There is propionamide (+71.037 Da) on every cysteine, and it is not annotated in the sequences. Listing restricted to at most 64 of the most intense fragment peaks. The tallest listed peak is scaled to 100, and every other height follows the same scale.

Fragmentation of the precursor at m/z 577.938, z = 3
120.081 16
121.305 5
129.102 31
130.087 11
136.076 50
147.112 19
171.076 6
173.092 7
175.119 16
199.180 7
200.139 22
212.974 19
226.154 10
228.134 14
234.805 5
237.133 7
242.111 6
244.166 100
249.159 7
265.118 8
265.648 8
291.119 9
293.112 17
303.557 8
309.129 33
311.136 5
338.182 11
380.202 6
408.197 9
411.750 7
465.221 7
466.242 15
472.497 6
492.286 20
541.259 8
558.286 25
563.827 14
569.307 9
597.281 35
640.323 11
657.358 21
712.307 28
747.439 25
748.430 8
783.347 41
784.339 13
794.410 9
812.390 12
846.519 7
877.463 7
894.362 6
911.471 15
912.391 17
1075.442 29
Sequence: SKENVVYEADMQYR
Confidence: 0.98
Modifications: none
Formula: C74H114N20O26S
Theoretical neutral mass: 1730.7934 Da
Matched intensity: 36%
Backbone bonds with an ion: 10 of 13
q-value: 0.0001
Organism: Bos taurus
Measured neutral mass: 1730.792 Da
Ion assignments:
| m/z | ion |
|---|---|
| 136.076 | Imm-Y |
| 173.092 | b3^2+ |
| 175.119 | y1 |
| 338.182 | y2 |
| 466.242 | y3 |
| 541.259 | b5-NH3 |
| 558.286 | b5 |
| 597.281 | y4 |
| 640.323 | b6-NH3 |
| 657.358 | b6 |
| 712.307 | y5 |
| 783.347 | y6 |
| 912.391 | y7 |
| 1075.442 | y8 |
Looks chimeric with: NGHVGISFVPK (2+), giving y1 147.112, y2 244.166, b3 309.129, b4 408.197, b5 465.221, y7 747.439, b9 911.471

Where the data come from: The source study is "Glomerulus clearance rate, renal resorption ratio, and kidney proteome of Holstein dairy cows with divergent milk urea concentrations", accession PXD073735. The sample was taken from Bos taurus. Sample details: strain: German Holstein; material: kidney cortex and medulla; medium: total mixed ration, 15% crude protein. Digestion: trypsin. The mass spectrometer was Q Exactive HF.